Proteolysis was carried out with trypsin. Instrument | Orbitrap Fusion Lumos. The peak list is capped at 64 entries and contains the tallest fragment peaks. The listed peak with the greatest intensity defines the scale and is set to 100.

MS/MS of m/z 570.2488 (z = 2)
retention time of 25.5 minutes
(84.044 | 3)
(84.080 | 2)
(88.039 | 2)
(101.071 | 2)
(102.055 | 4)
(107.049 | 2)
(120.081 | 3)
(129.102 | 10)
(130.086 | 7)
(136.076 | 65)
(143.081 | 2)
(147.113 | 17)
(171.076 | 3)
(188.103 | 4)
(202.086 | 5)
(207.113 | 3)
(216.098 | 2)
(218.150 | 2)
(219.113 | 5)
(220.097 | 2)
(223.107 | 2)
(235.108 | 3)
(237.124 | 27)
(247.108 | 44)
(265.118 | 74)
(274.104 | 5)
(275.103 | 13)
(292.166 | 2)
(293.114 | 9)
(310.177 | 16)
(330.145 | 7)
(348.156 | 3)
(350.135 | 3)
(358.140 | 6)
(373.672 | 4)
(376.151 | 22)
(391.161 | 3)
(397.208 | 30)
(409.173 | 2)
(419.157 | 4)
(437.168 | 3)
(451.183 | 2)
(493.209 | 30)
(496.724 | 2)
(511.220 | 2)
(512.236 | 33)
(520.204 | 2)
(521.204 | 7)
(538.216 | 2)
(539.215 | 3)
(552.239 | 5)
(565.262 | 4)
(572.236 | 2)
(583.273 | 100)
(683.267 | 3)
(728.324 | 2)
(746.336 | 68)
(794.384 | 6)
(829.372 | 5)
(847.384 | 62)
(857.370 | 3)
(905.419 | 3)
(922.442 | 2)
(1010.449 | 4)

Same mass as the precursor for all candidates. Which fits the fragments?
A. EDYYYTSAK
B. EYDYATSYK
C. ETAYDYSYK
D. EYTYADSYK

EYTYADSYK, listed as D. In terms of matched b and y ions, the counts are 3 for A, 6 for B, 4 for C and 10 for D.

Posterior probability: 99%
Assigned peaks: y1 (147.11) | y2 (310.18) | y3 (397.21) | y4 (512.24) | y5 (583.27) | y6 (746.34) | y6^2 (373.67) | y7 (847.38) | y8 (1010.45) | b2 (293.11) | y1-18 (129.10) | y1-17 (130.09) | y2-18 (292.17) | y5-18 (565.26) | y6-18 (728.32) | y7-18 (829.37) | y8-18^2 (496.72) | b2-18 (275.10) | b3-18 (376.15) | b4-18 (539.22) | a1 (102.06) | a2 (265.12) | internal YA-28 (207.11) | internal YA (235.11) | internal ADS (274.10) | internal YAD (350.14) | internal YADS (437.17) | internal TYAD (451.18) | immonium E-18 (84.04) | immonium K-17 (84.08) | immonium D (88.04) | immonium Y (136.08)